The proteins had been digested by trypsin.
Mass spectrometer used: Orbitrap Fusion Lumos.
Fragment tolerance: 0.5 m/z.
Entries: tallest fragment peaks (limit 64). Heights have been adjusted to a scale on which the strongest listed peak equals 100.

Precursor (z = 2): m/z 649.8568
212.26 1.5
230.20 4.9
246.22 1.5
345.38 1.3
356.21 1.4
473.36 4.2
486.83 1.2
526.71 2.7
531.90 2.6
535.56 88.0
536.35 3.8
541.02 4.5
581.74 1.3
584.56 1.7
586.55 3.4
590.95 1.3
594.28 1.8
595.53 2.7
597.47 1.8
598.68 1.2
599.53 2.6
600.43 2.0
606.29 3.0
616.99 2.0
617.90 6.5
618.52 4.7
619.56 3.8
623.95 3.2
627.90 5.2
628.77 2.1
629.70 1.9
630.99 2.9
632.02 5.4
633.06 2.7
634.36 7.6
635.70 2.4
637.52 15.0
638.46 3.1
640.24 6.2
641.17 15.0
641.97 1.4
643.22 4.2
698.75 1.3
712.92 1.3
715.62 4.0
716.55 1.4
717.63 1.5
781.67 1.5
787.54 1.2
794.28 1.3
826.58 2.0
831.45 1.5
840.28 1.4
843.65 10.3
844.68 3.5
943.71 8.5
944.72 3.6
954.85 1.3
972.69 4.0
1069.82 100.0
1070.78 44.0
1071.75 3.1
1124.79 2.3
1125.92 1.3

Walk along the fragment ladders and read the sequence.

Given a precursor m/z of 649.8568 and a charge of 2+, the neutral mass equals 1297.699 Da.

From a start of water plus a proton (19.018), the y ions read from the C-terminal end:
y(n) 345.38: +326.36 = a gap consistent with Y + Y
y(n) 473.36: +127.98 = K/Q
y(n) 586.55: +113.19 = L/I
y(n) 715.62: +129.07 = E
y(n) 843.65: +128.03 = K/Q
y(n) 972.69: +129.04 = E
y(n) 1069.82: +97.13 = P
The last y ion falls 228.89 short of MH+, which corresponds to a gap (could be D + N, or K/Q + T, in either order)

b-ion ladder, read starting at the N-terminus, from a single proton (1.007):
b2 230.20: +229.19 = a gap (could be D + N, or K/Q + T, in either order)
b(n) 1124.79: +894.59 = a gap that this step does not resolve
Mass difference, last b ion to MH+ minus H2O: 155.91 = R

Across the two ladders, b 1124.79 to the complement of y 345.38: 170.46 = a gap (could be A + V, or G + L/I, in either order)

Combined: <gap 229.19>PE(K/Q)EL(K/Q)<gap 170.46>R. These steps give only the mass of each gap. L stands for leucine or isoleucine, which have the same mass.

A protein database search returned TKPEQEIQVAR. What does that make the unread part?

Gap 229.19 -> TK (229.143)
Gap 170.46 -> VA (170.106)
Calculated mass 1297.699 Da; observed 1297.699 Da.

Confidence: very strong
Assignments: 345.38 y3, 473.36 y4, 586.55 y5, 715.62 y6, 843.65 y7, 972.69 y8, 1069.82 y9, 535.56 y9^2, 599.53 y10^2, 230.20 b2, 1124.79 b10, 641.17 parent-H2O^2, 716.55 y6 M+1, 844.68 y7 M+1, 1070.78 y9 M+1, 1125.92 b10 M+1